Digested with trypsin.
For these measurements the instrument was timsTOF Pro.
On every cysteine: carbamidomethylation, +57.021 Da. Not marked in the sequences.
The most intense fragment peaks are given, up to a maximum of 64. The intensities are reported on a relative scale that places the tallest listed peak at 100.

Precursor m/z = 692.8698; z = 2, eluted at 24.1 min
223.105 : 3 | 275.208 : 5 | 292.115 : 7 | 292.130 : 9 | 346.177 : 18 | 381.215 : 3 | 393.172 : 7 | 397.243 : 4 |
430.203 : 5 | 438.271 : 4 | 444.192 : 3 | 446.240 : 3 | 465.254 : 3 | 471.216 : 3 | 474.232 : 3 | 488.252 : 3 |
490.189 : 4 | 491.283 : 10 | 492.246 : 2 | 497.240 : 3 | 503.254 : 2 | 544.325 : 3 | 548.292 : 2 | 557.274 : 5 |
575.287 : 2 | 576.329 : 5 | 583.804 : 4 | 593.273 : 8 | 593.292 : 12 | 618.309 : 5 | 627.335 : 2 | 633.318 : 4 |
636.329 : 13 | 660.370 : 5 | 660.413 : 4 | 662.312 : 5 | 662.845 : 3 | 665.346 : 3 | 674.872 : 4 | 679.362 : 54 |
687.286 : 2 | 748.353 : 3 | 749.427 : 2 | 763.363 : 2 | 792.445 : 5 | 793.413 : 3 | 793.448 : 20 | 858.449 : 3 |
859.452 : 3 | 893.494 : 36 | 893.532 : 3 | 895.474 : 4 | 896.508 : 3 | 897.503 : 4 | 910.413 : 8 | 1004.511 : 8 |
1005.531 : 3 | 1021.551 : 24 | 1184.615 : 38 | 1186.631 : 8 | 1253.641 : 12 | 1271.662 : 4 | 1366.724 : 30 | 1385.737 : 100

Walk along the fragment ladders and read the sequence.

The neutral mass is 1383.725 Da for the 2+ precursor at m/z 692.8698.

The y series goes from the C-terminus, and its starting value is water plus a proton (19.018):
y2 275.208: +256.190 = maybe K + K
y4 491.283: +216.075 = tentatively D + T, or E + S, order unknown
y6 679.362: +188.079 = tentatively G + M, or S + T, order unknown
y7 792.445: +113.083 = L/I
y8 893.494: +101.049 = T
y9 1021.551: +128.057 = Q
y10 1184.615: +163.064 = Y
y11 1271.662: +87.047 = S
Remainder from the last y ion to MH+: 113.07 = L/I

b series, reading in from the N-terminus, initial value a proton (1.007):
b(n) 492.246: +491.239 = an unresolved gap
b(n) 593.292: +101.046 = T
b(n) 793.413: +200.121 = tentatively L/I + S, or T + V, order unknown

Across the two ladders, b 793.413 to the complement of y 679.362: 87.04 = S
Across the two ladders, b 793.413 to the complement of y 491.283: 101.04 = T

These singly charged ions give only part of the sequence: LSYQTLST<gap 216.075><gap 256.190>. I and L are not distinguished.

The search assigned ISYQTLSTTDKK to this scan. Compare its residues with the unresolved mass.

- TD: calculated 216.075, observed 216.075
- KK: calculated 256.190, observed 256.190
Calculated mass 1383.725 Da; observed 1383.725 Da.

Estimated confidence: confident, 99%
Ion assignments: 275.208 -> y2 | 292.130 -> int. YQ | 346.177 -> b3-H2O | 474.232 -> b4-H2O | 491.283 -> y4 | 492.246 -> b4 | 575.287 -> b5-H2O | 583.804 -> y10-H2O 2+ | 593.292 -> b5 | 636.329 -> y11 2+ | 679.362 -> y6 | 792.445 -> y7 | 793.413 -> b7 | 893.494 -> y8 | 1021.551 -> y9 | 1184.615 -> y10 | 1253.641 -> y11-H2O | 1271.662 -> y11